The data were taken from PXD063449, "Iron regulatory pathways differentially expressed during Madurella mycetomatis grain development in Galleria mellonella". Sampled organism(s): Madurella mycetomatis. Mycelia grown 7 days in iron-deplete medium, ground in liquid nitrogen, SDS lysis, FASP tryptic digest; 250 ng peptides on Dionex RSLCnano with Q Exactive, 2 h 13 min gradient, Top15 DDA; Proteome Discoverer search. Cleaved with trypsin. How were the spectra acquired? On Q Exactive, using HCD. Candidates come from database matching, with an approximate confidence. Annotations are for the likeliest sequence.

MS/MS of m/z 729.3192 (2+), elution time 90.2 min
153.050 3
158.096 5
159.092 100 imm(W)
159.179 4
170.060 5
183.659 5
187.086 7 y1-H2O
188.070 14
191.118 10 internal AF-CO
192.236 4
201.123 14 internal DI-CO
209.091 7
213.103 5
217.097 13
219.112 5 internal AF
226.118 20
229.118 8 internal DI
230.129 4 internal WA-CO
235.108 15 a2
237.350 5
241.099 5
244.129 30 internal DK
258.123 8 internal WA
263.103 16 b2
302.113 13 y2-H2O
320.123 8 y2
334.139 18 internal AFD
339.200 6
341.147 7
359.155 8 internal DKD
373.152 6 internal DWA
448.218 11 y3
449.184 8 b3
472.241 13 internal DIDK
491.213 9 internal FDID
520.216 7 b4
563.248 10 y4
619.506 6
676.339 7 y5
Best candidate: FDWAFDIDKDW, near certain, 99%
PTMs: none
Calculated mass: 1456.6299 Da
Share of listed intensity explained: 75%
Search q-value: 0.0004
Neutral mass: 1456.624 Da